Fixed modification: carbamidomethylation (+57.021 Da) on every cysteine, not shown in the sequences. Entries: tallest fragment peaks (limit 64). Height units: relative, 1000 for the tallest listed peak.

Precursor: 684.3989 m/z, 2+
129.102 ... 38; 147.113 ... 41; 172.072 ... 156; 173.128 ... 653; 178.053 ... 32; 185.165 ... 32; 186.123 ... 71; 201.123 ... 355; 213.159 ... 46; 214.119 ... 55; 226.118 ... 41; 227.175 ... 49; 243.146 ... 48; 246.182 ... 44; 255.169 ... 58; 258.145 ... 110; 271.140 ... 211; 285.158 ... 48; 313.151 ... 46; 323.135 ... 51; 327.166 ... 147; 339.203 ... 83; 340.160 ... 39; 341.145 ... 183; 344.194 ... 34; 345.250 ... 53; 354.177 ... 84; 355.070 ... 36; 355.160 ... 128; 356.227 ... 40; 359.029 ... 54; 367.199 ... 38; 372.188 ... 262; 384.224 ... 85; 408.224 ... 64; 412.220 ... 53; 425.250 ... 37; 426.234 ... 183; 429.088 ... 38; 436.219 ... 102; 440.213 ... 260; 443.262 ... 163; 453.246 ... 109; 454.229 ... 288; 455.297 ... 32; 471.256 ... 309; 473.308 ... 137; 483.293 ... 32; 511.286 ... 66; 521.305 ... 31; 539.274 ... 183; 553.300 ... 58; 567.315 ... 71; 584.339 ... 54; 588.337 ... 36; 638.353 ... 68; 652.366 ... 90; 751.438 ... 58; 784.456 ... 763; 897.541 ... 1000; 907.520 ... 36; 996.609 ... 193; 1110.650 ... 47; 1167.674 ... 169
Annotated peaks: 147.113: y1 | 246.182: y2 | 345.250: y3 | 473.308: y4 | 588.337: y5 | 784.456: y7 | 897.541: y8 | 996.609: y9 | 1110.650: y10 | 1167.674: y11 | 201.123: b2 | 258.145: b3 | 372.188: b4 | 471.256: b5 | 584.339: b6 | 129.102: y1-H2O | 455.297: y4-H2O | 354.177: b4-H2O | 355.160: b4-NH3 | 453.246: b5-H2O | 454.229: b5-NH3 | 567.315: b6-NH3 | 173.128: a2 | 344.194: a4 | 443.262: a5 | 172.072: int(GN) | 185.165: int(VI-CO) | 186.123: int(NV-CO) | 213.159: int(VI) | 214.119: int(NV) | 271.140: int(GNV) | 285.158: int(LGN) | 341.145: int(PDQ) | 384.224: int(LGNV) | 440.213: int(VPDQ)
Assignment: SLGNVIVPDQVVK 99%
Modified residues: none
Molecular formula: C61H106N16O19
Calculated mass: 1366.7820 Da
Mass error: +0.9 ppm
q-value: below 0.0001

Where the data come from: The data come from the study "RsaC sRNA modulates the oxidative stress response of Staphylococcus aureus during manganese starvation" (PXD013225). The specimen is from Staphylococcus aureus. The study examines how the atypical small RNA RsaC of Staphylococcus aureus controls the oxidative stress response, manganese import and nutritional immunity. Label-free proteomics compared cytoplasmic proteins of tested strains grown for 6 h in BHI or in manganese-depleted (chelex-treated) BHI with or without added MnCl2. Conditions of this sample: material: cytoplasmic proteins; method: label-free nanoLC-MS/MS. Digested with trypsin.